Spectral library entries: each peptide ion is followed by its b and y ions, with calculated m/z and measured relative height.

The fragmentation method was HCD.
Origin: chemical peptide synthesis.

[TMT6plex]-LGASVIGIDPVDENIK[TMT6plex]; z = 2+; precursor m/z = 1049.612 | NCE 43
343.254	390	b_1+
376.276	659	y_1+
400.276	420	b_2+
471.313	509	b_3+
489.360	200	y_2+
558.345	999	b_4+
603.403	170	y_3+
657.413	500	b_5+
732.445	190	y_4+
770.497	210	b_6+
827.519	260	b_7+
847.472	80	y_5+
940.603	50	b_8+
946.541	20	y_6+
1043.593	220	y_7+
1055.630	190	b_9+
1158.620	30	y_8+
1328.726	20	y_10+
1366.778	10	b_12+

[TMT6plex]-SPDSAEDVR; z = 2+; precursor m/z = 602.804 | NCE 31
175.119	70	y_1+
274.187	999	y_2+
317.202	110	b_1+
389.214	20	y_3+
529.282	120	b_3+
616.314	10	b_4+
676.326	80	y_6+
687.351	20	b_5+
816.394	30	b_6+
888.406	40	y_8+
931.421	420	b_7+
1030.489	20	b_8+

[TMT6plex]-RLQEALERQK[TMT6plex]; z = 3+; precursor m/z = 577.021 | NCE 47
193.639	50	b_1++
330.721	180	y_3++
376.276	999	y_1+
378.732	270	b_4++
386.271	230	b_1+
414.250	180	b_5++
487.303	340	y_6++
499.355	130	b_2+
504.334	320	y_2+
535.314	90	b_7++
613.364	130	b_8++
672.396	100	y_9++
756.457	290	b_4+
827.494	100	b_5+
1069.620	140	b_7+

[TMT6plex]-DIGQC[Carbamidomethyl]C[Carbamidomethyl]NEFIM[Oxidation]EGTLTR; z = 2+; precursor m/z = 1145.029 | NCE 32
175.119	270	y_1+
276.167	80	y_2+
345.197	999	b_1+
389.251	70	y_3+
458.281	579	b_2+
490.298	50	y_4+
515.303	260	b_3+
547.320	639	y_5+
643.361	400	b_4+
676.362	130	y_6+
803.392	170	b_5+
823.398	110	y_7+
936.482	60	y_8+
963.423	80	b_6+
1077.465	150	b_7+
1083.550	110	y_9+
1206.508	230	b_8+
1353.577	160	b_9+
1466.661	140	b_10+

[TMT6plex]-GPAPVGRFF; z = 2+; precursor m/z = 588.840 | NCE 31
166.086	90	y_1+
287.192	360	b_1+
313.155	260	y_2+
361.703	20	y_6++
384.244	20	b_2+
432.766	999	b_7++
455.282	599	b_3+
469.256	10	y_3+
506.301	250	b_8++
526.277	50	y_4+
552.334	30	b_4+
625.346	10	y_5+
651.403	330	b_5+
708.424	150	b_6+
722.398	240	y_6+
793.436	40	y_7+
890.488	400	y_8+

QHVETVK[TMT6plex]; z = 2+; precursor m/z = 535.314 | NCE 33
266.125	230	b_2+
365.193	320	b_3+
376.276	500	y_1+
471.285	370	y_6++
475.344	420	y_2+
576.392	460	y_3+
705.434	969	y_4+
804.503	999	y_5+

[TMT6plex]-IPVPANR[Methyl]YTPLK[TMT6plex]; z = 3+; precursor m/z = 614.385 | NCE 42
293.710	80	y_3++
343.254	999	b_1+
376.276	440	y_1+
440.307	120	b_2+
489.360	130	y_2+
539.375	450	b_3+
586.413	629	y_3+
628.372	20	b_9++
651.890	230	y_9++
676.898	10	b_10++
687.460	190	y_4+
701.424	20	y_10++
707.465	60	b_5+
749.951	619	y_11++
821.508	70	b_6+
850.524	130	y_5+
1302.773	70	y_9+
1401.842	10	y_10+
1498.894	20	y_11+

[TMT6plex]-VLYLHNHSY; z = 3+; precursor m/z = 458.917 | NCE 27
182.081	240	y_1+
269.113	260	y_2+
329.141	160	y_5++
329.239	140	b_1+
385.683	50	y_6++
406.172	90	y_3+
428.268	170	b_5++
442.323	619	b_2+
467.214	10	y_7++
485.290	370	b_6++
520.215	150	y_4+
523.756	10	y_8++
553.819	450	b_7++
597.335	250	b_8++
605.386	999	b_3+
657.274	320	y_5+
718.470	440	b_4+
770.358	90	y_6+
855.529	100	b_5+
933.421	10	y_7+
969.572	160	b_6+

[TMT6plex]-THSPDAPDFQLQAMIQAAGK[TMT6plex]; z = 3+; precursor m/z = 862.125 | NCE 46
278.158	70	b_3++
331.218	420	b_1+
376.276	669	y_1+
384.198	629	b_5++
419.716	360	b_6++
433.297	699	y_2+
468.277	609	b_2+
504.334	559	y_3+
525.756	539	b_8++
555.309	999	b_3+
575.371	460	y_4+
599.291	140	b_9++
703.430	220	y_5+
767.389	929	b_5+
838.426	529	b_6+
1050.505	90	b_8+

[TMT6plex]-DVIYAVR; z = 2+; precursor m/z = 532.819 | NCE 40
175.119	999	y_1+
274.187	50	y_2+
345.197	430	b_1+
444.266	370	b_2+
508.288	70	y_4+
557.350	559	b_3+
621.372	80	y_5+
720.413	719	b_4+
791.450	330	b_5+
890.518	50	b_6+